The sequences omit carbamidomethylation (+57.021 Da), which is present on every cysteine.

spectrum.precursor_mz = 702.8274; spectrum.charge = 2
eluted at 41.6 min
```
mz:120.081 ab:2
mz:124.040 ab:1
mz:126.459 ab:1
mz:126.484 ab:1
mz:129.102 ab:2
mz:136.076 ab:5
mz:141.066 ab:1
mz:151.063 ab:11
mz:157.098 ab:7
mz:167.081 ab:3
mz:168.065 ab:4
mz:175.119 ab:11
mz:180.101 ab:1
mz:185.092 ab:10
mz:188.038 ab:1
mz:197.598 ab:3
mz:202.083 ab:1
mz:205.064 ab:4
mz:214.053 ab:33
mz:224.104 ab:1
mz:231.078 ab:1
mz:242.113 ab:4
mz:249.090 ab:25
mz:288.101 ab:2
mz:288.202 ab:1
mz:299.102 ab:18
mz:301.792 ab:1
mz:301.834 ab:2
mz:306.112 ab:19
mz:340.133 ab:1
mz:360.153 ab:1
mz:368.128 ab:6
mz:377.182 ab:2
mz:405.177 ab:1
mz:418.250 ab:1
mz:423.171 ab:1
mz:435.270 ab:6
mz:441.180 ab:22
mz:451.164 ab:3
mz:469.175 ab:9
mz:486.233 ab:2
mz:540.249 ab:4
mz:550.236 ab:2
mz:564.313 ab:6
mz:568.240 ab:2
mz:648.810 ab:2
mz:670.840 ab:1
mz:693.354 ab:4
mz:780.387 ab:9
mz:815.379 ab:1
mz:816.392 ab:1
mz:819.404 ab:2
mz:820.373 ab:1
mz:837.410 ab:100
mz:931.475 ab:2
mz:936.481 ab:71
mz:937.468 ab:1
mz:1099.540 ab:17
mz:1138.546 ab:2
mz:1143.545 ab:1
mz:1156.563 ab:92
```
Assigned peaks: 175.12 (y1), 288.20 (y2), 435.27 (y3), 564.31 (y4), 693.35 (y5), 780.39 (y6), 837.41 (y7), 936.48 (y8), 1099.54 (y9), 1156.56 (y10), 249.09 (b2), 306.11 (b3), 469.18 (b4), 568.24 (b5), 819.40 (y7-H2O), 1138.55 (y10-H2O), 185.09 (b2-CH4SO), 231.08 (b2-H2O), 242.11 (b3-CH4SO), 288.10 (b3-H2O), 405.18 (b4-CH4SO), 451.16 (b4-H2O), 550.24 (b5-H2O), 441.18 (a4), 540.25 (a5), 129.10 (VG-CO internal), 157.10 (VG internal), 205.06 (M[Oxidation]G internal), 368.13 (M[Oxidation]GY internal), 377.18 (GYVG internal), 120.08 (imm(F)), 136.08 (imm(Y))
Match: TM[Oxidation]GYVGSEEFIR
Chance of being right: 0.99
Next best: none in contention
Mods: oxidation on M2
Molecular formula: C61H93N15O21S
Monoisotopic mass: 1403.6391 Da
Precursor mass error: +0.8 ppm
Backbone bonds with an ion: 10 of 11
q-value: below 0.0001
Protein: UDENN domain-containing protein (SMACR_09128, A0A8S8ZGG5)
Taxon: Sordaria macrospora
Measured neutral mass: 1403.640 Da
Residues the ladder does not order: T1-M2

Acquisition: In terms of species, the sample is from Sordaria macrospora. Sample details: strain: R19027 (wild type); genotype: wild type; genome: PRJNA391581; material: mycelium; time: 7 days; medium: BMM liquid medium; method: trypsin digestion, pH 8. Proteolysis was carried out with trypsin.